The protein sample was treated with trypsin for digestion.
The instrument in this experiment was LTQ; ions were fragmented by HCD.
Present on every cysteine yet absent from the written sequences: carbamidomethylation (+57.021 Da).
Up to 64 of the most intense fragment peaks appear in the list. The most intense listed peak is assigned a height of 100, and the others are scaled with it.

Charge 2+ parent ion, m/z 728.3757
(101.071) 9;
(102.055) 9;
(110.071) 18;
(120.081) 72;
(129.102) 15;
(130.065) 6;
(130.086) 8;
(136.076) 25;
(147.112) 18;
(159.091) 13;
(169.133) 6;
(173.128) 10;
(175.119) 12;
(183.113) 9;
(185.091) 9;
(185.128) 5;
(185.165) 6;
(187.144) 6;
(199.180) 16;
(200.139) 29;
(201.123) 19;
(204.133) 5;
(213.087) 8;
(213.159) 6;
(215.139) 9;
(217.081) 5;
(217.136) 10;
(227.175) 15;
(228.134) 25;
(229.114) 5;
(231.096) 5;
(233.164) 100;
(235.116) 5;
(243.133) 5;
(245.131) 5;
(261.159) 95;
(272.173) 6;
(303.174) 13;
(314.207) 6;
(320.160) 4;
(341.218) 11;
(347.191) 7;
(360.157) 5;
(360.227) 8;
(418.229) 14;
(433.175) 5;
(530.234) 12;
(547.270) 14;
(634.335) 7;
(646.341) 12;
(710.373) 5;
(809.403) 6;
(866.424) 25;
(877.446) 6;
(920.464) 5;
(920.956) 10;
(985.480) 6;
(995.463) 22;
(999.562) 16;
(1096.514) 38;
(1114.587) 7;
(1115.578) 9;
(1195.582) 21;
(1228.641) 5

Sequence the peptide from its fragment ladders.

From precursor m/z 728.3757 and charge 2+, the neutral mass comes to 1454.737 Da.

Starting from water plus a proton (19.018), the y series reads from the C-terminus:
y1 147.112: +128.094 = K
y3 347.191: +200.079 = tentatively A + E, order unknown
y4 418.229: +71.038 = A
y5 547.270: +129.041 = E
y6 646.341: +99.071 = V
y7 809.403: +163.062 = Y
y8 866.424: +57.021 = G
y9 995.463: +129.039 = E
y10 1096.514: +101.051 = T
y11 1195.582: +99.068 = V
Last y ion to whole peptide (MH+): 260.16 = tentatively F + L/I, order unknown

The b ions, taken from the N-terminus, build up from a proton (1.007):
b2 261.159: +260.152 = tentatively F + L/I, order unknown
b3 360.227: +99.068 = V

Putting the steps together: (260.152 Da)VTEGYVEA(200.079 Da)K. This is not a full sequence.

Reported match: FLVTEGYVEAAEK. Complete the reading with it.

260.152: FL, 260.152 by calculation
200.079: AE, 200.080 by calculation
The whole peptide comes to 1454.729 Da, against 1454.737 measured.

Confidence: 0.99
What each peak is:
233.164 → a2
261.159 → b2
120.081 → F immonium
1096.514 → y10
866.424 → y8
136.076 → Y immonium
995.463 → y9
1195.582 → y11
201.123 → internal VT
147.112 → y1
129.102 → y1-H2O
418.229 → y4
547.270 → y5
646.341 → y6
173.128 → internal VT-CO
183.113 → internal VT-H2O
102.055 → E immonium
360.227 → b3
213.087 → internal TE-H2O
130.086 → y1-NH3
347.191 → y3
185.165 → internal LV-CO
314.207 → internal LVT
213.159 → internal LV
809.403 → y7
231.096 → internal TE
320.160 → internal GYV